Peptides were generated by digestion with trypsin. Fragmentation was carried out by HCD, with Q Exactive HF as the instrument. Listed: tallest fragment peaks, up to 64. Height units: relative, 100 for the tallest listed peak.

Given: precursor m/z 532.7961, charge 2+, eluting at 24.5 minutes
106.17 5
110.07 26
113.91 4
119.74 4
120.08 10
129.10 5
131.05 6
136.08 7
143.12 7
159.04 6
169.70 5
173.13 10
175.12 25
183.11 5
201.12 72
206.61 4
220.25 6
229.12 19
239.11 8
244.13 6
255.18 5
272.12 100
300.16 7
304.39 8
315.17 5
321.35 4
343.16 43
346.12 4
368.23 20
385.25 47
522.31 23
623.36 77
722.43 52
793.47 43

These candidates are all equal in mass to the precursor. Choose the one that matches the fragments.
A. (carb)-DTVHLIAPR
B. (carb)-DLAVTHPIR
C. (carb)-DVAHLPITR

(carb)-DLAVTHPIR, listed as B. A count of matched b and y ions gives 2 for A, 9 for B and 2 for C.

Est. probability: 85%
Fragment annotation: 175.12 y1 +R, 385.25 y3 +PI, 522.31 y4 +H, 623.36 y5 +T, 722.43 y6 +V, 793.47 y7 +A, 159.04 b1 +(carb)-D, 272.12 b2 +L, 343.16 b3 +A, 368.23 y3-NH3, 131.05 a1, 244.13 a2, 315.17 a3, 173.13 int VT-CO, 183.11 int VT-H2O, 201.12 int VT, 239.11 int TH, 110.07 imm. H